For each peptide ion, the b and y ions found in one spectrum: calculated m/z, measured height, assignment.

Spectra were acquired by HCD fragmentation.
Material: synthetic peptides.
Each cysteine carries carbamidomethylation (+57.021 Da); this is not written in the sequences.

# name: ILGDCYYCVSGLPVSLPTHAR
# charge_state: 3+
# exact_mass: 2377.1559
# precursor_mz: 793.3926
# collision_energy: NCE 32
MZ, Abundance, Annotation
1493.789, 1, y14
1401.618, 1, b12
1333.759, 3, y13
1288.534, 5, b11
1234.690, 10, y12
1147.658, 6, y11
1144.480, 3, b9
1133.043, 1, y20++
1090.637, 3, y10
1076.501, 4, y19++
1045.412, 6, b8
990.477, 2, y17++
977.553, 100, y9
885.381, 6, b7
880.500, 10, y8
828.930, 2, y15++
781.432, 41, y7
747.398, 1, y14++
722.318, 6, b6
694.399, 9, y6
581.315, 55, y5
559.254, 2, b5
489.280, 21, y9++
484.263, 3, y4
440.754, 2, y8++
399.224, 2, b4
391.219, 2, y7++
383.215, 3, y3
347.703, 1, y6++
291.161, 5, y5++
284.197, 2, b3
246.156, 3, y2
227.175, 10, b2
175.119, 5, y1

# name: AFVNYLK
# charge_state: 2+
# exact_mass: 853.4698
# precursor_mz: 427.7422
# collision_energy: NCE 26
MZ, Abundance, Annotation
783.440, 17, y6
636.372, 100, y5
537.303, 31, y4
423.260, 10, y3
392.224, 6, y6++
260.197, 13, y2
219.113, 34, b2
147.113, 20, y1

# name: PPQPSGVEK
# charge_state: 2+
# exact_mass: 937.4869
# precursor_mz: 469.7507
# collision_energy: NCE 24
MZ, Abundance, Annotation
841.441, 30, y8
792.389, 50, b8
744.389, 7, y7
663.346, 15, b7
616.330, 40, y6
564.278, 6, b6
421.224, 100, y8++
323.171, 9, b3
276.155, 16, y2
147.113, 33, y1

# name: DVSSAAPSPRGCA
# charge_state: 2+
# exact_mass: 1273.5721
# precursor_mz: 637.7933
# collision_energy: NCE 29
MZ, Abundance, Annotation
1060.484, 8, y11
973.452, 6, y10
968.480, 1, b10
886.420, 9, y9
815.383, 28, y8
744.346, 100, y7
715.326, 1, b8
647.293, 3, y6
628.294, 1, b7
560.261, 5, y5
531.241, 8, b6
530.746, 1, y11++
487.230, 1, y10++
463.208, 1, y4
460.204, 6, b5
408.195, 3, y8++
389.167, 1, b4
372.677, 10, y7++
307.107, 1, y3
302.135, 5, b3
250.086, 1, y2
215.103, 11, b2

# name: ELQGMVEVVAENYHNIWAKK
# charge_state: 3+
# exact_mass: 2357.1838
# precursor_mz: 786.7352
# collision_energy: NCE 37
MZ, Abundance, Annotation
1571.833, 22, y13
1472.765, 36, y12
1373.696, 100, y11
1302.659, 34, y10
1173.616, 42, y9
1059.573, 36, y8
900.476, 28, y15++
896.510, 64, y7
850.941, 16, y14++
759.451, 60, y6
736.886, 51, y12++
687.352, 57, y11++
645.408, 19, y5
587.312, 18, y9++
532.324, 68, y4
428.214, 13, b4
346.245, 44, y3
275.208, 74, y2
147.113, 63, y1

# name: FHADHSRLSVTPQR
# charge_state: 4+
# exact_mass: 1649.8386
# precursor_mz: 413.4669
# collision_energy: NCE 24
MZ, Abundance, Annotation
626.315, 9, b11++
575.791, 43, b10++
526.257, 45, b9++
522.301, 3, y9++
501.931, 16, y13+++
501.278, 9, y4
456.244, 9, y12+++
450.230, 3, b12+++
417.879, 14, b11+++
400.230, 100, y3
394.223, 2, y10+++
384.197, 6, b10+++
351.174, 8, b9+++
303.178, 12, y2
285.135, 9, b2
251.143, 6, y4++
200.619, 29, y3++
175.119, 9, y1

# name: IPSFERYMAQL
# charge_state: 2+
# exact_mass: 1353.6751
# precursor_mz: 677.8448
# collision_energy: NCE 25
MZ, Abundance, Annotation
1241.598, 21, y10
1223.588, 5, b10
1144.546, 33, y9
1095.529, 20, b9
1057.514, 8, y8
1024.492, 11, b8
781.403, 5, y6
621.303, 100, y10++
612.298, 46, b10++
548.268, 7, b9++
331.198, 7, y3
260.160, 11, y2
211.144, 11, b2
132.102, 9, y1

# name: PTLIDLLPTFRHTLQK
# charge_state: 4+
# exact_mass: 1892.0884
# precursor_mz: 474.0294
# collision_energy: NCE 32
MZ, Abundance, Annotation
1127.632, 1, y9
1030.579, 1, y8
929.532, 2, y7
791.459, 1, y13++
782.463, 1, y6
734.917, 1, y12++
653.387, 17, b6
620.862, 4, y10++
564.320, 100, y9++
540.303, 35, b5
515.793, 10, y8++
489.303, 2, y4
465.269, 3, y7++
425.276, 4, b4
414.244, 1, y10+++
388.255, 2, y3
376.549, 19, y9+++
312.192, 6, b3
275.171, 4, y2
245.155, 1, y4++
199.108, 5, b2
147.113, 5, y1